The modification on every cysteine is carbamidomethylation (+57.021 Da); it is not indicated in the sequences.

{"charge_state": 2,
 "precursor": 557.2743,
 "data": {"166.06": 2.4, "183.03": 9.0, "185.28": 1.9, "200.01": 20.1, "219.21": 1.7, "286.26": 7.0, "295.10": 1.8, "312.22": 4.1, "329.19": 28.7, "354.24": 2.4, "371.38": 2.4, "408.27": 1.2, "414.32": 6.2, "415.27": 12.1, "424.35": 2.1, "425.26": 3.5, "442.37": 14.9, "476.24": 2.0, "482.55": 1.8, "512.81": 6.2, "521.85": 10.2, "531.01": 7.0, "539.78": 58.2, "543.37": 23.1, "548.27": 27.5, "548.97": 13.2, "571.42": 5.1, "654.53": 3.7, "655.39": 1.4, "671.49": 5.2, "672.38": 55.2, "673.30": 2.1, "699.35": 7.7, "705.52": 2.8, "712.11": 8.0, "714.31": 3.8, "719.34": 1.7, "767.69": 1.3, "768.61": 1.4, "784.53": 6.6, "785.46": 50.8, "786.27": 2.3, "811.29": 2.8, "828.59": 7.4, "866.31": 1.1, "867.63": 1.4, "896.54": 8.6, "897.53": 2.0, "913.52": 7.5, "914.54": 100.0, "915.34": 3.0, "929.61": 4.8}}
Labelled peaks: 185.28 -> y1+ +R(+10.01); 286.26 -> y2+ +T; 415.27 -> y3+ +E; 543.37 -> y4+ +Q; 672.38 -> y5+ +E; 785.46 -> y6+ +I; 914.54 -> y7+ +E; 521.85 -> y8++ +Q; 200.01 -> b2+ +AQ; 329.19 -> b3+ +E; 442.37 -> b4+ +I; 571.42 -> b5+ +E; 699.35 -> b6+ +Q; 929.61 -> b8+ +ET; 896.54 -> y7-H2O+; 183.03 -> b2-NH3+; 312.22 -> b3-NH3+; 424.35 -> b4-H2O+; 425.26 -> b4-NH3+; 414.32 -> a4+; 671.49 -> a6+; 548.27 -> p-H2O++; 673.30 -> y5+ 13C; 786.27 -> y6+ 13C
Call: AQEIEQETR(+10.01)
Chance of being right: 99%
Runners-up: -
PTMs: a heavy SILAC label on R9
Molecular formula: C38[13C]6H74N10[15N]4O19
Intensity explained: 73%
Backbone bonds with an ion: 8 of 8
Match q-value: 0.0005
Source protein: Adenylosuccinate lyase (purB, Q99SX9)
Protein positions: 59-67
Protein's organism: Staphylococcus aureus
Neutral mass: 1112.534 Da
Residues whose order the peaks leave open: none

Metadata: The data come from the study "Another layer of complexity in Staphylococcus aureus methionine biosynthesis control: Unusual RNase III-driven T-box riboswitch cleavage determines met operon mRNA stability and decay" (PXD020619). The biological material was derived from Staphylococcus aureus subsp. aureus str. Newman. Recorded for this sample: strain: Newman; material: cells; medium: chemically defined medium without methionine; treatment: methionine addition after methionine deprivation; dose: 10 mM methionine. Enzymatic digestion was performed using trypsin. Fragment masses are of low resolution, good to about 0.5 m/z.